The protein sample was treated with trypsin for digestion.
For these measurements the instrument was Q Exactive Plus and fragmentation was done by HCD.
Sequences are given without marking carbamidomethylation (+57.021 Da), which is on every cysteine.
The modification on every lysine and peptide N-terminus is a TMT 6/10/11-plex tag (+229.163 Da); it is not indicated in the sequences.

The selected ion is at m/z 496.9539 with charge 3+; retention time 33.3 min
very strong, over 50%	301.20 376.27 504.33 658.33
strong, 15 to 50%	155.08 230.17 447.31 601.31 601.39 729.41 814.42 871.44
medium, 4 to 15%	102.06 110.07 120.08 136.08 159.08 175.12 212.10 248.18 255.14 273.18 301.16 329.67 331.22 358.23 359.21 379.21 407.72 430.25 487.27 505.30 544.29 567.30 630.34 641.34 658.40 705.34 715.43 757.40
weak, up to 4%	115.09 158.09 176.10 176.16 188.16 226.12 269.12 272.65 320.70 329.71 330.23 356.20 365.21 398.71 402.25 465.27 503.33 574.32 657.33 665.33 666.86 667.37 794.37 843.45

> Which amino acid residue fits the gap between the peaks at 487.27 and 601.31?
The residue matching the gap of 114.04 is asparagine (N), residue mass 114.04.

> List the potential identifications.
1) EQNRQDIK	strong, 95%

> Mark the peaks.
y1 +K 376.27
b1 +E 359.21
b2 +Q 487.27
b3 +N 601.31
a1 331.22
imm E 102.06
whole tag 230.17

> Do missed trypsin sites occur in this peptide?
1, located after R4.

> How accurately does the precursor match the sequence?
The deviation from the calculated m/z of 496.9560 is -4.2 ppm.

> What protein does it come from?
Beta-adducin (Add2, Q9QYB8), residues 504 to 511.

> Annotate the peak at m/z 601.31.
The signal at m/z 601.31 corresponds to b3, namely the first 3 residues (EQN), charge 1+.